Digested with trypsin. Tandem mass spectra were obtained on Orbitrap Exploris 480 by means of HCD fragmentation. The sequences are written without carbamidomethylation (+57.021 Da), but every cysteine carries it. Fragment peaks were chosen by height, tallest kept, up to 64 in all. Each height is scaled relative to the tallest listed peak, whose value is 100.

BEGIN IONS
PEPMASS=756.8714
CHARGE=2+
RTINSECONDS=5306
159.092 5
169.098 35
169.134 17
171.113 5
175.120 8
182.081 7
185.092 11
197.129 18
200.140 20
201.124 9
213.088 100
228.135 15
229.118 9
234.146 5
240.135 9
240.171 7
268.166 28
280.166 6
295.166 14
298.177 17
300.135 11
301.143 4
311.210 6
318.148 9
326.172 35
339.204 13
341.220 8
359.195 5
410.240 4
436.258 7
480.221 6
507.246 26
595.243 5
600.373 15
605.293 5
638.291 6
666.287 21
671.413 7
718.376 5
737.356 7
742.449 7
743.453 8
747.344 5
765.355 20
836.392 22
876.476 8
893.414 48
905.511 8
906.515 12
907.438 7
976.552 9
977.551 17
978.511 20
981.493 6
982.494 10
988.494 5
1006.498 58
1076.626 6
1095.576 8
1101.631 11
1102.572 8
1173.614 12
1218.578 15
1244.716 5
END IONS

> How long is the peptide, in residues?
Residue count: 15.

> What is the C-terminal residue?
Y = tyrosine.

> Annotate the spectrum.
182.081 is y1 +Y | 295.166 is y2 +I | 507.246 is y4 +PD | 171.113 is b2 +AV | 228.135 is b3 +G | 480.221 is b5 +HD | 666.287 is b7 +GE | 765.355 is b8 +V | 836.392 is b9 +A | 893.414 is b10 +G | 1006.498 is b11 +L | 1218.578 is b13 +PD | 747.344 is b8-H2O | 988.494 is b11-H2O | 200.140 is a3 | 638.291 is a7 | 737.356 is a8 | 268.166 is internal-GLP | 326.172 is internal-LPD | 339.204 is internal-AGLP | 341.220 is internal-VAGL

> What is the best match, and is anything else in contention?
AVGHDGEVAGLPDIY
How sure: 0.99

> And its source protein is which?
Low molecular mass lipoprotein PBMHPC-23 (P09338), residues 243 to 257 (other genes whose proteins hold it: 3).

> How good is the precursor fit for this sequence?
Calculated m/z 756.8701 implies an error of +1.7 ppm.

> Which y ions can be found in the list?
y1, y2 and y4.

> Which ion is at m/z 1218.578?
m/z 1218.578, ion b13, the first 13 residues (AVGHDGEVAGLPD), charge 1+.